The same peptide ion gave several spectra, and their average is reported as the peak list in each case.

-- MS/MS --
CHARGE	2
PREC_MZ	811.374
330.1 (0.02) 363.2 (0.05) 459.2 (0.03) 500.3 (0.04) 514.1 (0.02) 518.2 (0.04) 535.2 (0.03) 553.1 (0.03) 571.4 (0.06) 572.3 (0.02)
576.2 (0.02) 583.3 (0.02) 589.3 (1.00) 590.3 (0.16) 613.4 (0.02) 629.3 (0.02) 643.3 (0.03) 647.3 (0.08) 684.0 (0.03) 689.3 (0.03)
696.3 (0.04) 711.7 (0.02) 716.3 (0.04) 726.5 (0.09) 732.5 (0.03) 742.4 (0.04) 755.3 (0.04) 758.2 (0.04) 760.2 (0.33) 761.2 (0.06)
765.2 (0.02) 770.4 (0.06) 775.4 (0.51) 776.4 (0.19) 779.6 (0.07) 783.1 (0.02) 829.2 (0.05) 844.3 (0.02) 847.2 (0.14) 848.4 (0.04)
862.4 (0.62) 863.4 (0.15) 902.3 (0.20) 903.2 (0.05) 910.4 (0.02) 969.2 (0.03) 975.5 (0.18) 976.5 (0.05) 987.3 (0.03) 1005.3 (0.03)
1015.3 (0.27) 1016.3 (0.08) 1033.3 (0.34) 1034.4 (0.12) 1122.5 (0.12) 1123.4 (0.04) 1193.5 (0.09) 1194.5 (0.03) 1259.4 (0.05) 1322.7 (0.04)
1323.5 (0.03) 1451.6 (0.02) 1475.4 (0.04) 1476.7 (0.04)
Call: AVEEAM[+15.9949]ISWPESEK
Probability: 0.99
Chemical formula: C70H108N16O26S
Backbone bonds with an ion: 9 of 13
Source protein: Putative glycine--tRNA ligase (grs1, Q10179)
Organism: Schizosaccharomyces pombe
Fragment assignments: 363.2 is y3, 500.3 is b5, 589.3 is y5, 590.3 is y5 13C, 629.3 is b6-H2O, 647.3 is b6, 726.5 is y12²⁺, 742.4 is b7-H2O, 760.2 is b7, 761.2 is b7 13C, 775.4 is y6, 776.4 is y6 13C, 844.3 is y7-H2O, 847.2 is b8, 862.4 is y7, 863.4 is y7 13C, 975.5 is y8, 976.5 is y8 13C, 1033.3 is b9, 1034.4 is b9 13C, 1122.5 is y9, 1123.4 is y9 13C, 1193.5 is y10, 1194.5 is y10 13C, 1322.7 is y11, 1323.5 is y11 13C, 1451.6 is y12

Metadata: Organism of origin: Schizosaccharomyces pombe. The peptide ions were fragmented by CID. The fragment scans are low resolution (about ±0.5 m/z).